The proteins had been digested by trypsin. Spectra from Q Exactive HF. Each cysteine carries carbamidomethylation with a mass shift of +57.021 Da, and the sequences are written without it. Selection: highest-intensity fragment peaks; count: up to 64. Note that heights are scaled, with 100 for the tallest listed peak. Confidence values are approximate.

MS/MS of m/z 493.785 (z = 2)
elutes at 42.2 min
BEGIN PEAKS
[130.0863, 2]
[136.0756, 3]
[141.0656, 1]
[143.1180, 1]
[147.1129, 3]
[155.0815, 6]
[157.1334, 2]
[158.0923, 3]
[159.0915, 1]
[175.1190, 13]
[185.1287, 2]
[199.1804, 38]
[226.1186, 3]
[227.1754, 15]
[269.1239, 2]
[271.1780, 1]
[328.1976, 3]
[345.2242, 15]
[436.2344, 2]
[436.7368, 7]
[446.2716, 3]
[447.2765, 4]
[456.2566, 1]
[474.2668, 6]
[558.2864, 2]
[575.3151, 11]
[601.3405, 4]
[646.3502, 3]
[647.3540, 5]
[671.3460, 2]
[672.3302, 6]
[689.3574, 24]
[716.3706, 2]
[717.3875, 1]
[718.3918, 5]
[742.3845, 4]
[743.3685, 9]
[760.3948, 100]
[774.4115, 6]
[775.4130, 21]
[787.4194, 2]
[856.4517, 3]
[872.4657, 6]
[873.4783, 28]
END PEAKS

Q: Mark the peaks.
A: {"157.1334": "int. LA-CO", "158.0923": "y1-NH3", "175.1190": "y1", "185.1287": "int. LA", "199.1804": "a2", "227.1754": "b2", "271.1780": "y2-NH3", "328.1976": "y3-NH3", "345.2242": "y3", "456.2566": "y4-H2O", "474.2668": "y4", "558.2864": "y5-NH3", "575.3151": "y5", "671.3460": "y6-H2O", "672.3302": "y6-NH3", "689.3574": "y6", "742.3845": "y7-H2O", "743.3685": "y7-NH3", "760.3948": "y7", "856.4517": "y8-NH3", "873.4783": "y8"}

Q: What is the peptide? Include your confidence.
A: ILANTEGIR
Confidence in the match: confident

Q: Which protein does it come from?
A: Vegetative incompatibility protein HET-E-1 (KK1_001950, A0A151SLK8), residues 662 to 670.

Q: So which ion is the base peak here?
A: For m/z 760.3948, the assignment is y7: the last 7 residues (ANTEGIR), charge 1+.

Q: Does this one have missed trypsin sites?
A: Missed cleavages: none.